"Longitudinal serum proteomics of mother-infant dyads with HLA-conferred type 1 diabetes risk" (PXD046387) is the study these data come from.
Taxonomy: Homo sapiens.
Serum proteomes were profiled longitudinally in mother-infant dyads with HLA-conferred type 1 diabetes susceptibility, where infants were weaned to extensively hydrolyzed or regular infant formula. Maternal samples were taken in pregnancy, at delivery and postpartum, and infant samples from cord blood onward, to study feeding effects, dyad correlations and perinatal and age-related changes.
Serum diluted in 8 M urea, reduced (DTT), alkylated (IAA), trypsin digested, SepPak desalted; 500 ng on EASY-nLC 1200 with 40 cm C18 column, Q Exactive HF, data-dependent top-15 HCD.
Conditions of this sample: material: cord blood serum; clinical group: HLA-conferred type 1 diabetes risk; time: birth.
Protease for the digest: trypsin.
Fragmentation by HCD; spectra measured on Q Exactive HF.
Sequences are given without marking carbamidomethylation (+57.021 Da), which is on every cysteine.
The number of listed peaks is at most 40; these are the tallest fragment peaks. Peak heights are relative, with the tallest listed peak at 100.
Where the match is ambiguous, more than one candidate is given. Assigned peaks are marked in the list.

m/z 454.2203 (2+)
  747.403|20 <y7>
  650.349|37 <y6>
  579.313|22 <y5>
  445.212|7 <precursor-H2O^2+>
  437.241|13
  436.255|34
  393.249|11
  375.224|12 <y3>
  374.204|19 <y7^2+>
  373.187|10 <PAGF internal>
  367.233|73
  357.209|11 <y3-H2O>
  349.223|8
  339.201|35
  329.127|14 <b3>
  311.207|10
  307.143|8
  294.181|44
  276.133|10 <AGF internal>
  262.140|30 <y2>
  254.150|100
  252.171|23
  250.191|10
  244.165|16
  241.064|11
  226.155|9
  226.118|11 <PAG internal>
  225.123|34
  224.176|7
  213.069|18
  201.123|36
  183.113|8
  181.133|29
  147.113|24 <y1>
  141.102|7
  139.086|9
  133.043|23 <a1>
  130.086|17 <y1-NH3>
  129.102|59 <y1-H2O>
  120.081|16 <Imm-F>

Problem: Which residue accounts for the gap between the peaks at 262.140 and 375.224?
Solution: The gap amounts to 113.084; the matching residue is leucine or isoleucine (L/I) at residue mass 113.084.

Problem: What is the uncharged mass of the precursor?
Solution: The calculation (m/z − 1.00728) × 2 returns 906.426 Da.

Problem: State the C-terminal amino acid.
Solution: That is lysine (K).

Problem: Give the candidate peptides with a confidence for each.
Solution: CPAGFIDK
Estimated probability: 99%

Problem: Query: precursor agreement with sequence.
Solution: Theory gives m/z 454.2207; the error is then -1.0 ppm.

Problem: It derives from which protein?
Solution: Protein delta homolog 1 (DLK1, P80370), residues 196 to 203.

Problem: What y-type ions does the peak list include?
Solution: y1, y2, y3, y5, y6 and y7.